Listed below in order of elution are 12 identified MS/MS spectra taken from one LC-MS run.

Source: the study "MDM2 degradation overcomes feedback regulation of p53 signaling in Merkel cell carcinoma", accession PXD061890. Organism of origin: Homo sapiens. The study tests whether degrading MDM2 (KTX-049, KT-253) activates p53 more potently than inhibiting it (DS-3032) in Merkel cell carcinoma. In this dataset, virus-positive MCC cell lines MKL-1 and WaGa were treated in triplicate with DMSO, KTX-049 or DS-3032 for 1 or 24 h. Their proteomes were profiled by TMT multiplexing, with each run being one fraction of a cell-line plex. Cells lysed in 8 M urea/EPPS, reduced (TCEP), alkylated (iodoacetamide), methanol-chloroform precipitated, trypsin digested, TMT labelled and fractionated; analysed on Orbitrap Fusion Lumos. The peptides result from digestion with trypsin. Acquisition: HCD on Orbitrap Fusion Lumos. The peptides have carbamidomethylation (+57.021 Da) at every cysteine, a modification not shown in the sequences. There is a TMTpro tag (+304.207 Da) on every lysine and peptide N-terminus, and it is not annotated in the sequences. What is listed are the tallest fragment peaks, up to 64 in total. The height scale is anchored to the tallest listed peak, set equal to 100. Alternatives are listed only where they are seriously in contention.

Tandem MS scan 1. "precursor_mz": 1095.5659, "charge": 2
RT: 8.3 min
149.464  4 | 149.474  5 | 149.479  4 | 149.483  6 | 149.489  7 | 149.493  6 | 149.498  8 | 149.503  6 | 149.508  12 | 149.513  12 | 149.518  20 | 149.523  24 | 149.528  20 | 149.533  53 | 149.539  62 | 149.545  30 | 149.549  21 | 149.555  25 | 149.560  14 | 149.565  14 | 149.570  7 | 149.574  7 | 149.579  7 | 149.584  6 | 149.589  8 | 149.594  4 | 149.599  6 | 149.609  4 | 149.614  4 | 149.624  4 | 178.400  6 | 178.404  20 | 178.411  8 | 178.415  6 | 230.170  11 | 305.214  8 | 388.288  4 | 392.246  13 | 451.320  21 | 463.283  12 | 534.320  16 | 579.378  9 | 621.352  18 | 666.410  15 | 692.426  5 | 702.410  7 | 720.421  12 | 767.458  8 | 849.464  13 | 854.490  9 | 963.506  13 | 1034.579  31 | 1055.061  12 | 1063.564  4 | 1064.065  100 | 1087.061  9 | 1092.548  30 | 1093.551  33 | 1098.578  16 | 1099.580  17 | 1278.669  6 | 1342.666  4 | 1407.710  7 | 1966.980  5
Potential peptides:
1. SAASVENEPM(+15.99)STSQK - 0.99
Bond coverage: 13 of 14; Species: Homo sapiens; Residues the ladder does not order: P9-M10
Fragment ions:
ion	m/z
tag ion	305.214
b1	392.246
y1	451.320
b2	463.283
b3	534.320
y2	579.378
b4	621.352
y3	666.410
a5	692.426
b5-H2O	702.410
b5	720.421
y4	767.458
b6	849.464
y5	854.490
b7	963.506
y7-CH4SO	1034.579
parent-CH4SO++	1063.564
b8	1092.548
b8 isotope	1093.551
y7	1098.578
y7 isotope	1099.580

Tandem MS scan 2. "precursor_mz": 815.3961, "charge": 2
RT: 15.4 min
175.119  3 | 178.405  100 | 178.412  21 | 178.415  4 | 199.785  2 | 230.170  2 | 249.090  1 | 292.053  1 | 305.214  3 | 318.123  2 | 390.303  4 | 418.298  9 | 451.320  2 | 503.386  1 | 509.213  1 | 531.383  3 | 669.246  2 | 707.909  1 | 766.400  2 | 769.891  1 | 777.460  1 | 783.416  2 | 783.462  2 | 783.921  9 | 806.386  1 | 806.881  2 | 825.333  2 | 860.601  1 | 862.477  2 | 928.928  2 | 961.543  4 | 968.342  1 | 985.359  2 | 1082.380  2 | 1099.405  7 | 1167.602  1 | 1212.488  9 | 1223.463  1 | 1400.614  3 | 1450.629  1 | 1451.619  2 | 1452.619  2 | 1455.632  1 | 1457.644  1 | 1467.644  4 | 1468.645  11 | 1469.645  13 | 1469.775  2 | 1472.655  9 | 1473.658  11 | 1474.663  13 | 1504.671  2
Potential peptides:
1. LINCGVCSSCR - 0.99
Bond coverage: 8 of 10; Species: Homo sapiens; Residues the ladder does not order: S8-C10
Fragment ions:
ion	m/z
y1	175.119
tag ion	305.214
y2-NH3	318.123
a1	390.303
b1	418.298
a2	503.386
y4	509.213
b2	531.383
y5	669.246
parent-H2O++	806.386
parent-NH3++	806.881
y7	825.333
b5	862.477
b6	961.543
y8-NH3	968.342
y8	985.359
y9-NH3	1082.380
y9	1099.405
y10	1212.488

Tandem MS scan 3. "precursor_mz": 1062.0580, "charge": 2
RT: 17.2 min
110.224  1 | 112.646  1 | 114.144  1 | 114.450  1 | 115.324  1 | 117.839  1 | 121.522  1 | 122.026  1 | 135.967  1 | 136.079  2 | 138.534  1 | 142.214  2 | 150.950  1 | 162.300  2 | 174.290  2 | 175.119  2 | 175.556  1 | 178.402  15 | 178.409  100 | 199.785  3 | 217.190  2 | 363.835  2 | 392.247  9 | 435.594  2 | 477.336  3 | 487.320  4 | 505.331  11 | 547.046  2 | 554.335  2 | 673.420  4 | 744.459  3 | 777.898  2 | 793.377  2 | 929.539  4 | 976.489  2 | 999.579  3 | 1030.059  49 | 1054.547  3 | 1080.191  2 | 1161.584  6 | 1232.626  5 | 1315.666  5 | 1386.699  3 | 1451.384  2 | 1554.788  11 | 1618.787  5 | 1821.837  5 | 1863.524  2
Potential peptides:
1. SLPAAM(+15.99)ATPAVSGSNSVSR - 0.90
Bond coverage: 8 of 18; Species: Homo sapiens; Residues the ladder does not order: P3-A4, T8-V11, S12-S18
Fragment ions:
ion	m/z
y1	175.119
b1	392.247
a2	477.336
b2-H2O	487.320
b2	505.331
b4	673.420
b5	744.459
y8	793.377
b8-CH4SO	999.579
parent-CH4SO++	1030.059
y12	1161.584
y13	1232.626
y14-CH4SO	1315.666
y15-CH4SO	1386.699
y17-CH4SO	1554.788
y17	1618.787

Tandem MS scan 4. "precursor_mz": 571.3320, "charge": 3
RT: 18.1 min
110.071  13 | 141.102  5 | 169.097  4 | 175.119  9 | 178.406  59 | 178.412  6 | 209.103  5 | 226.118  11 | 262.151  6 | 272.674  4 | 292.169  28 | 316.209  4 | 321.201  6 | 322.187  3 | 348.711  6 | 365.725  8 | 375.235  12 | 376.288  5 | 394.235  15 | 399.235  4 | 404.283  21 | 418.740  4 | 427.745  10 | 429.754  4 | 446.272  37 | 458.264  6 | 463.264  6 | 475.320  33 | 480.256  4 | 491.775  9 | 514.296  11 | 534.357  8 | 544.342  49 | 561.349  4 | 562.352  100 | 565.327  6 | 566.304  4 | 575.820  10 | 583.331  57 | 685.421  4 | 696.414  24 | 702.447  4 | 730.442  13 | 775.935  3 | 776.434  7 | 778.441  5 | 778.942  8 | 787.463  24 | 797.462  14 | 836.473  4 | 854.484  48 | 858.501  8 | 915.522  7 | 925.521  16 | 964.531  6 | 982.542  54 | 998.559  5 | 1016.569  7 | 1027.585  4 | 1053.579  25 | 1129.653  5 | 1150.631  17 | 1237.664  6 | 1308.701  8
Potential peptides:
1. VASPAGAGTLHALSR - 0.99
Bond coverage: 14 of 14; Species: Homo sapiens; Residues the ladder does not order: none
Fragment ions:
ion	m/z
H immonium	110.071
internal PA-CO	141.102
internal PA	169.097
y1	175.119
internal HA	209.103
internal PAG	226.118
y2	262.151
y5++	292.169
internal LHA	322.187
y6++	348.711
y3	375.235
a1	376.288
y7++	399.235
b1	404.283
y8-H2O++	418.740
y8++	427.745
y4	446.272
y9++	463.264
b2	475.320
y10++	491.775
a3	534.357
b3-H2O	544.342
b3	562.352
parent-H2O+++	565.327
y5-NH3	566.304
y12++	575.820
y5	583.331
y6	696.414
a5	702.447
b5	730.442
b6	787.463
y7	797.462
y8-H2O	836.473
y8	854.484
b7	858.501
b8	915.522
y9	925.521
y10-H2O	964.531
y10	982.542
b9-H2O	998.559
b9	1016.569
y11	1053.579
b10	1129.653
y12	1150.631
y13	1237.664
y14	1308.701

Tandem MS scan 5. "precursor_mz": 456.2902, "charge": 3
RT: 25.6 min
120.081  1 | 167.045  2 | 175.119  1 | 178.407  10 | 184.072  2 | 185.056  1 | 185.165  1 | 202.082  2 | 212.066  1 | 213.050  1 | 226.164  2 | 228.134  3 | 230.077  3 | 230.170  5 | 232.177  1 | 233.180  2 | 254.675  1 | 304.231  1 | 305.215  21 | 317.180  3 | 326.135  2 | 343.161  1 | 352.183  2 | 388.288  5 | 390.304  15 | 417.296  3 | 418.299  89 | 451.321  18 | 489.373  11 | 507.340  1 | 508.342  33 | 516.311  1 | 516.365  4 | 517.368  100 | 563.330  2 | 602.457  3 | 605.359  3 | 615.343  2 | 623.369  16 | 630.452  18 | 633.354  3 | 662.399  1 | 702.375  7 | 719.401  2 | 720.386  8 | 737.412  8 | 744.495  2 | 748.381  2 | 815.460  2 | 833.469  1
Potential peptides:
1. LVINDGK - 0.98
Bond coverage: 6 of 6; Species: Homo sapiens; Residues the ladder does not order: none
Fragment ions:
ion	m/z
internal ND-CO	202.082
y1++	226.164
internal IN	228.134
internal ND	230.077
y2++	254.675
tag ion	305.215
internal IND	343.161
a1	390.304
b1	418.299
y1	451.321
a2	489.373
y2	508.342
b2	517.368
a3	602.457
y3-H2O	605.359
y3	623.369
b3	630.452
y4-H2O	719.401
y4-NH3	720.386
y4	737.412
b4	744.495
y5-NH3	833.469

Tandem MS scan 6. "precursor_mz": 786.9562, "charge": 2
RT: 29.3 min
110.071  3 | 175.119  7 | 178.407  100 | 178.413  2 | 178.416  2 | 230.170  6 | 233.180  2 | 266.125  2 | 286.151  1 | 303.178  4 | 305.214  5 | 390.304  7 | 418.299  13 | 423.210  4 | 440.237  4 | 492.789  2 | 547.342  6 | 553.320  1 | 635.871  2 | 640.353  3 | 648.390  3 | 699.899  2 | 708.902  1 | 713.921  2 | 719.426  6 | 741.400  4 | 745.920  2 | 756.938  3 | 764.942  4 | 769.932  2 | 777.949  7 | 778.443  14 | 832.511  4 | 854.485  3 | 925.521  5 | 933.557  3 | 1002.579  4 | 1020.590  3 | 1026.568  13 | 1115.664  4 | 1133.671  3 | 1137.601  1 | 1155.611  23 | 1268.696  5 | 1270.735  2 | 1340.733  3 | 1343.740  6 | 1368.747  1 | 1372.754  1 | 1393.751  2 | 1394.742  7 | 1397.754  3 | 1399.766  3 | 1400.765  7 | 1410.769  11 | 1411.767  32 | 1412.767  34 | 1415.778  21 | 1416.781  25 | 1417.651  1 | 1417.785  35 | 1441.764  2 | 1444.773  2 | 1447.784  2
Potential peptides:
1. IETALTSLHQR - 0.99
Bond coverage: 10 of 10; Species: Homo sapiens; Residues the ladder does not order: none
Fragment ions:
ion	m/z
H immonium	110.071
y1	175.119
y2-NH3	286.151
y2	303.178
tag ion	305.214
a1	390.304
b1	418.299
y3-NH3	423.210
y3	440.237
b2	547.342
y4	553.320
b9++	635.871
y5	640.353
b3	648.390
b10++	699.899
b4	719.426
y6	741.400
parent-H2O++	777.949
parent-NH3++	778.443
b5	832.511
y7	854.485
y8	925.521
b6	933.557
b7-H2O	1002.579
b7	1020.590
y9	1026.568
b8-H2O	1115.664
b8	1133.671
y10-H2O	1137.601
y10	1155.611
b9	1270.735

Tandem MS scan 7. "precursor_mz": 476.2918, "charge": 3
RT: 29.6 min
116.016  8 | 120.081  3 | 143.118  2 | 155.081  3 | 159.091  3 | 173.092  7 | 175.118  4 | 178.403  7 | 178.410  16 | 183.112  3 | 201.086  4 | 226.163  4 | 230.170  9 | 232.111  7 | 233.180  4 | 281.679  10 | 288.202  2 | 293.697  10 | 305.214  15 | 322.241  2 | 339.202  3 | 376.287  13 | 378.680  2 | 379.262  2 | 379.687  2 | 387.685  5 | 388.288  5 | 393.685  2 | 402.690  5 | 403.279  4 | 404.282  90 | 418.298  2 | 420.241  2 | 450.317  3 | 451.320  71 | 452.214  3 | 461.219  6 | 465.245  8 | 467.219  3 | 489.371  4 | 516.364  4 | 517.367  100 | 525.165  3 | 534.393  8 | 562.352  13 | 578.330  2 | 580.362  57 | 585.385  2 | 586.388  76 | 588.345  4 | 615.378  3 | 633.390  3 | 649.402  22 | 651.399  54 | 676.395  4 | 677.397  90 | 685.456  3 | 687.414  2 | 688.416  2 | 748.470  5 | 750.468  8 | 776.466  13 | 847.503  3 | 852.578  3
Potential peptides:
1. VLCVAEK - 0.99
Bond coverage: 6 of 6; Species: Homo sapiens; Residues the ladder does not order: none
Fragment ions:
ion	m/z
internal AE-CO	173.092
internal AE	201.086
y1++	226.163
y2-H2O++	281.679
tag ion	305.214
a1	376.287
b1	404.282
y1	451.320
a2	489.371
b2	517.367
y2-H2O	562.352
y2	580.362
y3-H2O	633.390
a3	649.402
y3	651.399
b3	677.397
a4	748.470
y4	750.468
b4	776.466
b5	847.503

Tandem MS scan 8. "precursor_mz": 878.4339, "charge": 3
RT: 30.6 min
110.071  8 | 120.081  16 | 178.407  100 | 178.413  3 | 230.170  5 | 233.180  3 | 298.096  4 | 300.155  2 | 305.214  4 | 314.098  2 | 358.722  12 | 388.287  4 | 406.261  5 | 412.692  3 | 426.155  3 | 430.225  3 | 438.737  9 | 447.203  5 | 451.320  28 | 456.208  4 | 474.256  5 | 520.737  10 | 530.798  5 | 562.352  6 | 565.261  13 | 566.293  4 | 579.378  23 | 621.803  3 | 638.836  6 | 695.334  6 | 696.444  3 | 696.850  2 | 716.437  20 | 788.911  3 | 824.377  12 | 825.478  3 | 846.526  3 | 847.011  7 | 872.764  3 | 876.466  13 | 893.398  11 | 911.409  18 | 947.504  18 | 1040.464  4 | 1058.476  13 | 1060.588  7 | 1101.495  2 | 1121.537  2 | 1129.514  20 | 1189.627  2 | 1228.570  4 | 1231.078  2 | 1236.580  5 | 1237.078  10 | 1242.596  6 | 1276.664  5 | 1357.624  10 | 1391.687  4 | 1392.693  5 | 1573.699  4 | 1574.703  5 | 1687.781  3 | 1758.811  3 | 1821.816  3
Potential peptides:
1. TCEESFALDSELACHQK - 0.99
Bond coverage: 16 of 16; Species: Homo sapiens; Residues the ladder does not order: none
Fragment ions:
ion	m/z
H immonium	110.071
F immonium	120.081
internal CH	298.096
internal ALD	300.155
tag ion	305.214
y3++	358.722
b1	406.261
internal CHQ	426.155
y4-NH3++	430.225
y4++	438.737
y1	451.320
y5++	474.256
y6++	530.798
y2-NH3	562.352
b2	566.293
y2	579.378
y8++	638.836
b3	695.334
y3	716.437
b4	824.377
parent-NH3+++	872.764
y4	876.466
b5-H2O	893.398
b5	911.409
y5	947.504
b6-H2O	1040.464
b6	1058.476
y6	1060.588
b7	1129.514
y7	1189.627
b8	1242.596
y8	1276.664
b9	1357.624
y9	1391.687
y9 isotope	1392.693
b11	1573.699
b11 isotope	1574.703

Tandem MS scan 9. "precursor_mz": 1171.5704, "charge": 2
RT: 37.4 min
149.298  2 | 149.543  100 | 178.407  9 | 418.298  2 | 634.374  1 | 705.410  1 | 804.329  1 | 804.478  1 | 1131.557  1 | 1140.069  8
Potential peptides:
1. ISEAVNQISLDECM(+15.99)EQR - 0.90
Bond coverage: 4 of 16; Species: Homo sapiens; Residues the ladder does not order: S2-E3, N6-R17
Fragment ions:
ion	m/z
b1	418.298
b3	634.374
b4	705.410
y6-CH4SO	804.329
b5	804.478

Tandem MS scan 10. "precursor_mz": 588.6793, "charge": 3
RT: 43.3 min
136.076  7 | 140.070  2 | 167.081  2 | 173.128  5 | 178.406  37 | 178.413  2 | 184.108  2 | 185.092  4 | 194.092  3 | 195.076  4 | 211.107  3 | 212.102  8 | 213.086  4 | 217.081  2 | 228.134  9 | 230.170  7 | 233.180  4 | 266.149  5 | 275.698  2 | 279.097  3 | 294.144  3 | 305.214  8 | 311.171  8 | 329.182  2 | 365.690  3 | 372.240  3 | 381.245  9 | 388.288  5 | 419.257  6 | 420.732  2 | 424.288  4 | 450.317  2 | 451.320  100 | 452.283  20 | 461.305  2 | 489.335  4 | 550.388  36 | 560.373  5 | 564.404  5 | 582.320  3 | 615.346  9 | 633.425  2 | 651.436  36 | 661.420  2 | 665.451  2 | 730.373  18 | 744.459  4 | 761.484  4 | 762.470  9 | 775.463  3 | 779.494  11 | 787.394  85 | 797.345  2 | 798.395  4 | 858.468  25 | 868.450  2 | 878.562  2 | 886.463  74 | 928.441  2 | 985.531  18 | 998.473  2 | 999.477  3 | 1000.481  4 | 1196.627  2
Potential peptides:
1. FYDGVVQTVK - 0.99
Bond coverage: 9 of 9; Species: Homo sapiens; Residues the ladder does not order: none
Fragment ions:
ion	m/z
Y immonium	136.076
internal VQ	228.134
y2++	275.698
internal YD	279.097
tag ion	305.214
internal VQT-H2O	311.171
internal VQT	329.182
y4-H2O++	381.245
a1	424.288
y1	451.320
b1	452.283
y2	550.388
b2	615.346
y3-H2O	633.425
y3	651.436
b3	730.373
y4-H2O	761.484
y4-NH3	762.470
y4	779.494
b4	787.394
a5	858.468
b5-H2O	868.450
y5	878.562
b5	886.463
b6	985.531
b8-H2O	1196.627

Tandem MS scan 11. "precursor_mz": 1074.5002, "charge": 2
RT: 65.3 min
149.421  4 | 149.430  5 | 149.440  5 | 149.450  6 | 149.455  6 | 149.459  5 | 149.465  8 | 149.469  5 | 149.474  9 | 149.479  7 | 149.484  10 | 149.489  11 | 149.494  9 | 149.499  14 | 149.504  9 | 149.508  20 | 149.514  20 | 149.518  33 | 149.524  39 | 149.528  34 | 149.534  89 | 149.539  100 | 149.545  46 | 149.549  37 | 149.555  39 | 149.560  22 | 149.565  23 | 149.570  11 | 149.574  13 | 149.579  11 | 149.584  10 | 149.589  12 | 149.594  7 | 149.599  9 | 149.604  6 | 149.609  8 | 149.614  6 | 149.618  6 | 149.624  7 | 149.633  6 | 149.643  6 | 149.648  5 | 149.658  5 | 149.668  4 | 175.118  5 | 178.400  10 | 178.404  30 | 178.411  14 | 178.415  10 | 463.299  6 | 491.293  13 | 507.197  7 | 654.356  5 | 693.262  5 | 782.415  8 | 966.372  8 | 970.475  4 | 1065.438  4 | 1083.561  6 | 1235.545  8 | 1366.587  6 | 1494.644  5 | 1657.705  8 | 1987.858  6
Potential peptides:
1. WYQMGIVSWGEGCDR - 0.90
Bond coverage: 10 of 14; Residues the ladder does not order: S8-W9, G10-E11, G12-D14
Fragment ions:
ion	m/z
y1	175.118
a1	463.299
b1	491.293
y4	507.197
b2	654.356
y6	693.262
b3	782.415
y8	966.372
b5	970.475
y9	1065.438
b6	1083.561
y11	1235.545
y12	1366.587
y13	1494.644
y14	1657.705

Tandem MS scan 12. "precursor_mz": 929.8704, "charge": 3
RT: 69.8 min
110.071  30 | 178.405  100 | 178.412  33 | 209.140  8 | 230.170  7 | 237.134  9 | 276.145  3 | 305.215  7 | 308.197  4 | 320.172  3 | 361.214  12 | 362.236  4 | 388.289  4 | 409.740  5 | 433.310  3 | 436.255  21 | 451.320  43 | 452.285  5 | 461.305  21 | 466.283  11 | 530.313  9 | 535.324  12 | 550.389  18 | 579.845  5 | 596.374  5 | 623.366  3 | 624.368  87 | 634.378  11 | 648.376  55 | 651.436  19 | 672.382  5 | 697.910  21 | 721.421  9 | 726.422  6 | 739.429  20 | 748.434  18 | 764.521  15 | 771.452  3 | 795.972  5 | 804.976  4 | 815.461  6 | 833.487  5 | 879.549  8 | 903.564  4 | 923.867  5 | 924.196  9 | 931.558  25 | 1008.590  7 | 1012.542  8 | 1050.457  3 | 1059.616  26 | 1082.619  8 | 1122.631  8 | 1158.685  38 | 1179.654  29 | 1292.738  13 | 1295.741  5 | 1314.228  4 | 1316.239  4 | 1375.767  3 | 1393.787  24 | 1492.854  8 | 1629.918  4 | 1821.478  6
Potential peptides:
1. GVYPPIQVHVTLGNEDLTVK - 0.99
Bond coverage: 18 of 19; Species: Homo sapiens; Residues the ladder does not order: P5-I6
Fragment ions:
ion	m/z
H immonium	110.071
internal VH-CO	209.140
internal VH	237.134
tag ion	305.215
internal PPI	308.197
b1	362.236
a2	433.310
internal PPIQ	436.255
y1	451.320
b2	461.305
internal PPIQV	535.324
y2	550.389
a3	596.374
b3	624.368
b9++	648.376
y3	651.436
internal PPIQVH	672.382
b10++	697.910
b4	721.421
b11-H2O++	739.429
b11++	748.434
y4	764.521
b12-H2O++	795.972
b12++	804.976
y12++	815.461
b13++	833.487
y5	879.549
a6	903.564
parent-H2O+++	923.867
parent-NH3+++	924.196
b6	931.558
y6	1008.590
b16++	1012.542
b7	1059.616
y17++	1082.619
y7	1122.631
b8	1158.685
y8	1179.654
y9	1292.738
b9	1295.741
y10-H2O	1375.767
y10	1393.787
y11	1492.854
y12	1629.918